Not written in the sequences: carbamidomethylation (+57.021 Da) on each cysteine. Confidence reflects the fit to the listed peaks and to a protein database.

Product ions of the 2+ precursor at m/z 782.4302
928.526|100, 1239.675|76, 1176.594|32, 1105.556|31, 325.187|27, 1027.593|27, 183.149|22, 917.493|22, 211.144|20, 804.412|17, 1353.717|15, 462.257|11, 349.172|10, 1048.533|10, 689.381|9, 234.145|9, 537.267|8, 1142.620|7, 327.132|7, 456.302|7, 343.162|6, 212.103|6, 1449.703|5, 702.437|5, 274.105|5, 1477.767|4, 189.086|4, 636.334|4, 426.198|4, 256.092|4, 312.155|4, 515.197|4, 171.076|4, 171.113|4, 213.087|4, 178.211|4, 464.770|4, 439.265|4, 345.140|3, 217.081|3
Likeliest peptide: PLNPDVPEFVPLAR, 0.99
Monoisotopic mass: 1562.8457 Da; Mass error: +0.1 ppm; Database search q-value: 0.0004; Protein: La-related protein 1-like (LOC113508673, A0A7E5X2W4); Termini: one end was not made by the enzyme
Fragment ions: 928.526 (y8); 1239.675 (y11); 325.187 (b3); 1027.593 (y9); 183.149 (a2); 211.144 (b2); 1353.717 (y12); 537.267 (b5); 1142.620 (y10); 327.132 (internal NPD); 212.103 (internal NP); 702.437 (y6); 636.334 (b6); 426.198 (internal NPDV); 312.155 (internal PDV); 213.087 (internal PD); 464.770 (y8^2); 439.265 (y4-17)

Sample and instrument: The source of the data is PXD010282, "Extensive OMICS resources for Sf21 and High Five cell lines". The study's record names Spodoptera frugiperda and Trichoplusia ni. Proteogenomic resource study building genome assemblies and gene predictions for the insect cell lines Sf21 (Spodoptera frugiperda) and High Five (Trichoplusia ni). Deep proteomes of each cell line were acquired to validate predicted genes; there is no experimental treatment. Recorded for this sample: strain: High Five; material: cells; extract: tryptic peptides, high pH reversed-phase prefractionated; method: MaxQuant Andromeda peak list, HCD FTMS. The protein sample was treated with trypsin for digestion. Where isotope peaks gave a fragment's charge, it was converted to its singly charged m/z.